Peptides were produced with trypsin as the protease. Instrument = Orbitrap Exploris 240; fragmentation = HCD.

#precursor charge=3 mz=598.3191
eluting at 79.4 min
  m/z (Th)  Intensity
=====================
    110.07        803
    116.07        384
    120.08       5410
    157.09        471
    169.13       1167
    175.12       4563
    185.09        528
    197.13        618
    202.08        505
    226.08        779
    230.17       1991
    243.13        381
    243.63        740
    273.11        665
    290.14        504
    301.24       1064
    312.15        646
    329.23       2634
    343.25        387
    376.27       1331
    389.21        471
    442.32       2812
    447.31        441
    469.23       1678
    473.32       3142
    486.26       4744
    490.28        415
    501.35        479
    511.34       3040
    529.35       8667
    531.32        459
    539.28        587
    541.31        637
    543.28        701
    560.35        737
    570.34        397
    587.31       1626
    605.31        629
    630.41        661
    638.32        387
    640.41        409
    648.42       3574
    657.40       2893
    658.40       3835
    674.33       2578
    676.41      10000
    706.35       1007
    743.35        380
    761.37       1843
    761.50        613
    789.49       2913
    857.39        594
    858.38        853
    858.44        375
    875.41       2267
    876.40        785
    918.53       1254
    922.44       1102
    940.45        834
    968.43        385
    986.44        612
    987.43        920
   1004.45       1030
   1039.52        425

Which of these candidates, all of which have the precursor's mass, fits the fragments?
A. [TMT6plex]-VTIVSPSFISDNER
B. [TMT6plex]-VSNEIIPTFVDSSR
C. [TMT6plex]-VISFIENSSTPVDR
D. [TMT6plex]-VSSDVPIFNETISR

C. Matching the b and y ions to the spectrum gives 2 for A, 2 for B, 16 for C and 2 for D.

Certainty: confident, 99%
Marked peaks: Imm-F = 120.08, internal-PV-CO = 169.13, y1 = 175.12, internal-PV = 197.13, internal-NS = 202.08, intact tag = 230.17, internal-IE = 243.13, y4++ = 243.63, y2-NH3 = 273.11, y2 = 290.14, a1 = 301.24, internal-PVD = 312.15, b1 = 329.23, y3 = 389.21, b2 = 442.32, y4-NH3 = 469.23, y4 = 486.26, a3 = 501.35, b3-H2O = 511.34, b3 = 529.35, y5 = 587.31, a4 = 648.42, b4-H2O = 658.40, y6 = 674.33, b4 = 676.41, y7-H2O = 743.35, y7 = 761.37, a5 = 761.50, b5 = 789.49, y8-H2O = 857.39, y8-NH3 = 858.38, y8 = 875.41, b6 = 918.53, y9-H2O = 986.44, y9-NH3 = 987.43, y9 = 1004.45